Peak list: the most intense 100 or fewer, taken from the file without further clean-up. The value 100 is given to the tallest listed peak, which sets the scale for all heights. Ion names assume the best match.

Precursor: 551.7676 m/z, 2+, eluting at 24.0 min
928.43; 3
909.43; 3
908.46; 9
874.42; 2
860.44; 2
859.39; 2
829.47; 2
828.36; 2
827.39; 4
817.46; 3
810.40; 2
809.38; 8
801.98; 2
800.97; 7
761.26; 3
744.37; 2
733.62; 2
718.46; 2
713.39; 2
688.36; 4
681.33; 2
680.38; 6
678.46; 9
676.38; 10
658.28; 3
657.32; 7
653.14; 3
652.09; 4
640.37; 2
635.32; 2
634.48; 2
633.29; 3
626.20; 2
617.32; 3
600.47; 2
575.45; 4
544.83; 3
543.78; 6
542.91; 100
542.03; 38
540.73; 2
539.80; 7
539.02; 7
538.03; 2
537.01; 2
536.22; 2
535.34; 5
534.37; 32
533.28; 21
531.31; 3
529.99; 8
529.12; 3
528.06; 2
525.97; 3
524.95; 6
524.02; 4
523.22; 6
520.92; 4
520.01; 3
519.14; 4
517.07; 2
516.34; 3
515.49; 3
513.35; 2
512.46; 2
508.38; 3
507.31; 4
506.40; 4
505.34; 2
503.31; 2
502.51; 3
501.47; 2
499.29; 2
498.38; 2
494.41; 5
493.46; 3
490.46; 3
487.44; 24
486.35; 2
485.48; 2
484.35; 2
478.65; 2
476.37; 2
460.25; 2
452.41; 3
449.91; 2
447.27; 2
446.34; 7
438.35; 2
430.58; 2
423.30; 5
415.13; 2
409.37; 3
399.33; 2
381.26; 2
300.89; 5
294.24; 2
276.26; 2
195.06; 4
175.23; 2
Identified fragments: [(175.23, "y1"), (908.46, "y8"), (195.06, "b2"), (294.24, "b3"), (827.39, "b8"), (928.43, "b9"), (533.28, "b6-H2O"), (542.91, "precursor-H2O++"), (828.36, "b8 isotope"), (909.43, "y8 isotope")]
Top candidate: GHVEGAEFTR (confidence 99%)
Modifications: none; Molecular formula: C47H71N15O16; Mass error: +0.3 ppm; Residues whose order the peaks leave open: G1-H2, E4-F8

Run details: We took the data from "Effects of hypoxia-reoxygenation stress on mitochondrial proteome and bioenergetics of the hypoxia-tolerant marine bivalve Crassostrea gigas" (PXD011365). The sample was prepared from Magallana gigas. Sample details: material: gill mitochondria; extract: phosphoprotein-enriched mitochondrial proteins. The peptides come from proteins digested with trypsin. Ion dissociation was performed by CID. MS2 resolution: low (0.5 m/z tolerance).